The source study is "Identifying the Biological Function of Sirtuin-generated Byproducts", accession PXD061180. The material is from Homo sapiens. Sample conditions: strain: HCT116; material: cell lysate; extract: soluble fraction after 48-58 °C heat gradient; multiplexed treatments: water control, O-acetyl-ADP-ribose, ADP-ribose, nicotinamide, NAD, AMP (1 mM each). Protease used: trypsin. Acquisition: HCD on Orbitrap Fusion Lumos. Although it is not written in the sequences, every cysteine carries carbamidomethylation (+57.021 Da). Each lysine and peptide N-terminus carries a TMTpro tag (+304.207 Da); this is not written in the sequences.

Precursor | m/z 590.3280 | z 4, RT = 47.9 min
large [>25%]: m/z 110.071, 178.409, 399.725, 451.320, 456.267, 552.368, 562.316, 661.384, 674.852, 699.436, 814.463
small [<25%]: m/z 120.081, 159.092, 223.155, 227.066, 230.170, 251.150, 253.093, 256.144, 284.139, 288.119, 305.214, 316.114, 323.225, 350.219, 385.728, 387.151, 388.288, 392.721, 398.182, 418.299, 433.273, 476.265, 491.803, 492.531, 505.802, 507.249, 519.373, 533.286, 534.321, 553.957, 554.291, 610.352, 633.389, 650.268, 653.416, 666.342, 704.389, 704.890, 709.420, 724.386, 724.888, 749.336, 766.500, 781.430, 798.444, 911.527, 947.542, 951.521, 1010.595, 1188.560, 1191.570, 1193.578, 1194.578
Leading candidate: GAEVHLVPWNHDFTK
Reliability: near certain
Competing matches: none
Elemental formula: C97[13C]14H166N24[15N]4O28 | Intensity explained: 78% | Residues the ladder does not order: G1-A2, P8-W9
Assignments: 451.320 y1 +K, 552.368 y2 +T, 699.436 y3 +F, 350.219 y3 2+, 814.463 y4 +D, 951.521 y5 +H, 476.265 y5 2+, 533.286 y6 2+ +N, 674.852 y8 2+ +PW, 724.386 y9 2+ +V, 433.273 b2 +GA, 562.316 b3 +E, 661.384 b4 +V, 798.444 b5 +H, 399.725 b5 2+, 911.527 b6 +L, 456.267 b6 2+, 1010.595 b7 +V, 505.802 b7 2+, 704.389 b10 2+ +PWN, 553.957 b12 3+ +HD, 666.342 y8-NH3 2+, 534.321 a3, 633.389 a4, 223.155 internal-HL-CO, 251.150 internal-HL, 253.093 internal-HD, 256.144 internal-PW-CO, 284.139 internal-PW, 398.182 internal-PWN, 650.268 internal-PWNHD, 110.071 immonium H, 120.081 immonium F, 159.092 immonium W, 305.214 tag ion, 554.291 b12 3+ 13C, 704.890 b10 2+ 13C, 724.888 y9 2+ 13C